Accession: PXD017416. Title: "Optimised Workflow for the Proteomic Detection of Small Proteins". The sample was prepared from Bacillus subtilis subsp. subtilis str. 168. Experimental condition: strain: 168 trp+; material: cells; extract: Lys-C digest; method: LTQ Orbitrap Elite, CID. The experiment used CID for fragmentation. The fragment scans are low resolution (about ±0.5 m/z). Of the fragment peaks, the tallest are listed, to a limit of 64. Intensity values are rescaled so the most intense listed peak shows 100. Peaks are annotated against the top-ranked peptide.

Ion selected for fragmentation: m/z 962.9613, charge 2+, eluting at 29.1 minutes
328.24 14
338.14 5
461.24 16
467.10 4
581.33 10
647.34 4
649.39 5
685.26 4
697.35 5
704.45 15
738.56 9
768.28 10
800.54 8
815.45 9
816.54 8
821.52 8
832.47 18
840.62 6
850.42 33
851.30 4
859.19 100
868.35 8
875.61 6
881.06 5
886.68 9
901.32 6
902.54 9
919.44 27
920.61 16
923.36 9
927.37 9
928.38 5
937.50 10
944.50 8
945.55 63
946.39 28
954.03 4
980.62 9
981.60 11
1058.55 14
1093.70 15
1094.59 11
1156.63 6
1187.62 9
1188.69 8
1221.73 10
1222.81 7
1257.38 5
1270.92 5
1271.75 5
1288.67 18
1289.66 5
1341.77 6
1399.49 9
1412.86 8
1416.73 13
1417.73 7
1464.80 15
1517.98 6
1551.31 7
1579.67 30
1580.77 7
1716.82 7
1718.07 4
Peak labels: {"461.24": "y5", "704.45": "y7", "832.47": "y8", "945.55": "y9", "1058.55": "y10", "1187.62": "y11", "1288.67": "y12", "1416.73": "y13", "1579.67": "y14", "1716.82": "y15", "859.19": "y15²⁺", "738.56": "b6", "980.62": "b8", "1093.70": "b9", "1221.73": "b10", "1464.80": "b12", "815.45": "y8-NH3", "1271.75": "y12-NH3", "328.24": "b3-H2O", "850.42": "b7-NH3", "1517.98": "b13-H2O", "954.03": "prec-H2O²⁺", "851.30": "b7-NH3 isotope", "946.39": "y9 isotope", "1094.59": "b9 isotope", "1188.69": "y11 isotope", "1222.81": "b10 isotope", "1289.66": "y12 isotope", "1417.73": "y13 isotope", "1580.77": "y14 isotope"}
Candidates, best first:
- AHHYQTELIQNEAGGEK: confident
Elemental formula: C82H125N25O29; Calculated mass: 1923.9075 Da; Precursor error: +0.3 ppm; Backbone bonds with an ion: 10 of 16; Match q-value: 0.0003; Protein: Lichenan-specific phosphotransferase enzyme IIA component (licA, P46319); Measured neutral mass: 1923.908 Da; Order not shown by the fragments: A1-H2, N11-E12, A13-K17